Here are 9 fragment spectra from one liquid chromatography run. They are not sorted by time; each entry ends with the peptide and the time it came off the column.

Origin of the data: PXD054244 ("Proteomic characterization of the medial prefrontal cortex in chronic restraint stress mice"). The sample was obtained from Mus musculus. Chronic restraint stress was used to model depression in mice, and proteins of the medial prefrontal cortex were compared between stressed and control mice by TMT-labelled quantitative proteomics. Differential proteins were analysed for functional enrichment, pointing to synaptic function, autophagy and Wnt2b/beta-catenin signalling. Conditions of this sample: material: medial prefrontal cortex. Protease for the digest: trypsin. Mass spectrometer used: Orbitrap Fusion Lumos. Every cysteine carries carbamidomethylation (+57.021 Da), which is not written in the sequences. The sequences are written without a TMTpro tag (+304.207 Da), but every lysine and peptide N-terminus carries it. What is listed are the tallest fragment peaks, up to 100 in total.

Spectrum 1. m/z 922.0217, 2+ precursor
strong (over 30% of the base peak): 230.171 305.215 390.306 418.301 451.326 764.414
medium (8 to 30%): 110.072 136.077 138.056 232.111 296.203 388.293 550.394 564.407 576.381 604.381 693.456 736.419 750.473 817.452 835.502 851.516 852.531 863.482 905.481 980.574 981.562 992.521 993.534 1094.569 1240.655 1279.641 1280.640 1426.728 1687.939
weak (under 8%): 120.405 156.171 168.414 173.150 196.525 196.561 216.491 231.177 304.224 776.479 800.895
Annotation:
451.326  y1
564.407  y2
693.456  y3
750.473  y4
851.516  y5
980.574  y6
418.301  b1
604.381  b2
764.414  b3
863.482  b4
992.521  b5
1279.641  b8
390.306  a1
576.381  a2
736.419  a3
305.215  whole tag
Rank 1: LWCVETGEIK (very high, 99%)
Retention time: 46.6 min

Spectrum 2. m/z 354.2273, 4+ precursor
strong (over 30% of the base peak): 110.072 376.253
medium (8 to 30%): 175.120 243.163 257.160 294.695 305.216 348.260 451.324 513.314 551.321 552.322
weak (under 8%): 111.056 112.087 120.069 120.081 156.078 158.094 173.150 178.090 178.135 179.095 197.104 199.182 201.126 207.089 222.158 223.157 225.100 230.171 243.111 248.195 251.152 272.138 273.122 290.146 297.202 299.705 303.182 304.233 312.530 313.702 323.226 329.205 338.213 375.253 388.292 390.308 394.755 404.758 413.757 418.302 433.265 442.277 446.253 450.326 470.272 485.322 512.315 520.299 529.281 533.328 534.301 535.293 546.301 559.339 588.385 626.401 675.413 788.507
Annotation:
451.324  y1
588.385  y2
294.695  y2 2+
675.413  y3
338.213  y3 2+
788.507  y4
394.755  y4 2+
376.253  b1
513.314  b2
257.160  b2 2+
626.401  b3
313.702  b3 2+
413.757  b5 2+
329.205  y3-H2O 2+
404.758  b5-H2O 2+
348.260  a1
485.322  a2
197.104  internal-SH-CO
201.126  internal-LS
207.089  internal-SH-H2O
223.157  internal-HI-CO
225.100  internal-SH
251.152  internal-HI
110.072  immonium H
305.216  whole tag
Rank 1: AHILSHK (very high, 99%)
Retention time: 21.4 min

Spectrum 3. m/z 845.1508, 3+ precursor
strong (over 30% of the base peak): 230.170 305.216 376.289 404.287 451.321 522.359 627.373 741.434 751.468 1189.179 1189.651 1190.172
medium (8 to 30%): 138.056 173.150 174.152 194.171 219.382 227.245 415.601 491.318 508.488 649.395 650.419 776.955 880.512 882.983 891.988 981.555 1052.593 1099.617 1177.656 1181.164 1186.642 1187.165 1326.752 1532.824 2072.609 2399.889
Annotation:
451.321  y1
522.359  y2
650.419  y3
751.468  y4
880.512  y5
981.555  y6
1052.593  y7
404.287  b1
491.318  b2
649.395  b4
627.373  b7 2+
741.434  b9 2+
776.955  b10 2+
891.988  b12 2+
882.983  b12-H2O 2+
376.289  a1
305.216  whole tag
Rank 1: VSTGGKDVEATETQAK (very high, 99%)
Retention time: 26.1 min

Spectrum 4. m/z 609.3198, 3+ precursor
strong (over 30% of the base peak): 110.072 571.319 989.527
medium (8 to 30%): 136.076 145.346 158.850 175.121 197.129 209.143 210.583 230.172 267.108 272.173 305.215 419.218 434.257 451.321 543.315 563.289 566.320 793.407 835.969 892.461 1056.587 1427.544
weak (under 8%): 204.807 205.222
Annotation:
175.121  y1
272.173  y2
563.289  y4
793.407  y6
892.461  y7
989.527  y8
434.257  b1
571.319  b2
419.218  b4 2+
543.315  a2
197.129  internal-PV
267.108  internal-HE
110.072  immonium H
136.076  immonium Y
305.215  whole tag
Rank 1: EHHEPVMVYQPR (very high, 99%)
Retention time: 22.1 min

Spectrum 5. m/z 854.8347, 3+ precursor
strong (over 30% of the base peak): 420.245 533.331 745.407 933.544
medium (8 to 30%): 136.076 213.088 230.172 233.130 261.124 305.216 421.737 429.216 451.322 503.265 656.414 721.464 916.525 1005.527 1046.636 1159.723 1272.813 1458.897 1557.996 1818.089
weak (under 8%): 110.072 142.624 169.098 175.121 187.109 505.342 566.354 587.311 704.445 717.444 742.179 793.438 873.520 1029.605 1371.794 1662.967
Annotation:
175.121  y1
721.464  y3
933.544  y5
1046.636  y6
1159.723  y7
1272.813  y8
1458.897  y10
1557.996  y11
1818.089  y13
420.245  b1
533.331  b2
745.407  b4
1005.527  b6
704.445  y3-NH3
916.525  y5-NH3
1029.605  y6-NH3
505.342  a2
169.098  internal-VS-H2O
187.109  internal-VS
213.088  internal-PD
233.130  internal-PY-CO
261.124  internal-PY
136.076  immonium Y
305.216  whole tag
Rank 1: DLPDPYVSVLLLPDKNR (very high, 99%)
Retention time: 51.8 min

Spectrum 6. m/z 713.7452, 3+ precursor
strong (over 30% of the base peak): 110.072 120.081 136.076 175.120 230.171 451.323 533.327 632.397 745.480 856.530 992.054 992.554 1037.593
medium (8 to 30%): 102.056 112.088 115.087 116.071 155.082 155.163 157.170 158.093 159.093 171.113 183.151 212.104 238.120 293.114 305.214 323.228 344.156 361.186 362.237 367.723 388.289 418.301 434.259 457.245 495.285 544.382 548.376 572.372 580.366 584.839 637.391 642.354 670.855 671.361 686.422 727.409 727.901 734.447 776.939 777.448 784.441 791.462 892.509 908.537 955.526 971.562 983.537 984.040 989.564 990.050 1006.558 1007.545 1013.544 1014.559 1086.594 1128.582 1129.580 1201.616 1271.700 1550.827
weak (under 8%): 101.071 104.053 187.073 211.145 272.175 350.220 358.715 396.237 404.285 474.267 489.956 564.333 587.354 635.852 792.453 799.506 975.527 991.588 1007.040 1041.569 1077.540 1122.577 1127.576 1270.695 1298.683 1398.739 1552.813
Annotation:
451.323  y1
580.366  y2
637.391  y3
734.447  y4
367.723  y4 2+
791.462  y5
396.237  y5 2+
892.509  y6
989.564  y7
495.285  y7 2+
434.259  b1
533.327  b2
632.397  b3
745.480  b4
908.537  b5
1037.593  b6
358.715  y4-H2O 2+
971.562  y7-H2O
212.104  internal-GPG
102.056  immonium E
136.076  immonium Y
305.214  whole tag
Rank 1: EVVLYEIPTGPGEK (very high, 99%)
Retention time: 45.7 min

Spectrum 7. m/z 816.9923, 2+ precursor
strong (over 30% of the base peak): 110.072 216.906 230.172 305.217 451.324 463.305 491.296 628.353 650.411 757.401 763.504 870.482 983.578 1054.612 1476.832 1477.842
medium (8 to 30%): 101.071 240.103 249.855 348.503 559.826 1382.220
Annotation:
451.324  y1
650.411  y3
763.504  y4
491.296  b1
628.353  b2
757.401  b3
870.482  b4
983.578  b5
1054.612  b6
463.305  a1
101.071  immonium Q
110.072  immonium H
305.217  whole tag
Rank 1: WHELLAQK (very high, 99%)
Retention time: 37.9 min

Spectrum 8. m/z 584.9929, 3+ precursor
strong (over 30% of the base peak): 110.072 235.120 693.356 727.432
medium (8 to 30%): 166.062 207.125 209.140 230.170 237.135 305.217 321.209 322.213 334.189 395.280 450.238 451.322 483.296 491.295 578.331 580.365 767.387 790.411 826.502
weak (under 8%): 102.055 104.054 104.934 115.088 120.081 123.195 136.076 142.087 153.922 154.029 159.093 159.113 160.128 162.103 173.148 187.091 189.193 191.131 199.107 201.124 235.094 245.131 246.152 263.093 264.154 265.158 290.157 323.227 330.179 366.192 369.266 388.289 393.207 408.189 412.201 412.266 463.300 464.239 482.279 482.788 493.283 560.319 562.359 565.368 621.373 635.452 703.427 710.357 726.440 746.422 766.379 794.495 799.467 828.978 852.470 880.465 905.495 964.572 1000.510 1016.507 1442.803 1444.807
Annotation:
451.322  y1
580.365  y2
727.432  y3
826.502  y4
482.279  y5 2+
491.295  b1
578.331  b2
693.356  b3
790.411  b4
464.239  b5 2+
562.359  y2-H2O
560.319  b2-H2O
463.300  a1
207.125  internal-PH-CO
209.140  internal-HV-CO
235.120  internal-PH
237.135  internal-HV
334.189  internal-PHV
102.055  immonium E
110.072  immonium H
120.081  immonium F
159.093  immonium W
305.217  whole tag
Rank 1: WSDPHVFEK (very high, 99%)
Retention time: 37.8 min

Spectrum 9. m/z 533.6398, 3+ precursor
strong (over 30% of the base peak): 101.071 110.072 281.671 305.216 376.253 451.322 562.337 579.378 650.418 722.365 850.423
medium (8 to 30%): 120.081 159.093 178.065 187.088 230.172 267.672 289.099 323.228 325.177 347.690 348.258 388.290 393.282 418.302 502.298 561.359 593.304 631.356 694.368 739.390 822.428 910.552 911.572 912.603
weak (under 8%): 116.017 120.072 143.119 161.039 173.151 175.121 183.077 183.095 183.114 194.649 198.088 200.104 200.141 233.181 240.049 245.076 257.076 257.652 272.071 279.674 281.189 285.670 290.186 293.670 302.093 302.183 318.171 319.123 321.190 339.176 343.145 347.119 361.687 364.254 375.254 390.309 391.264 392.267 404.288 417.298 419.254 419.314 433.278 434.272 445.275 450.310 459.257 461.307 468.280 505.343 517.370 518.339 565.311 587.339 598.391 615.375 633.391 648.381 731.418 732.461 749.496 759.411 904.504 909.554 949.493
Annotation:
451.322  y1
579.378  y2
650.418  y3
376.253  b1
562.337  b2
722.365  b3
850.423  b4
949.493  b5
633.391  y3-NH3
732.461  y4-NH3
348.258  a1
694.368  a3
822.428  a4
200.104  internal-AQ
289.099  internal-CQ
319.123  internal-WC-CO
347.119  internal-WC
101.071  immonium Q
159.093  immonium W
305.216  whole tag
Rank 1: AWCQVAQK (very high, 99%)
Retention time: 34.1 min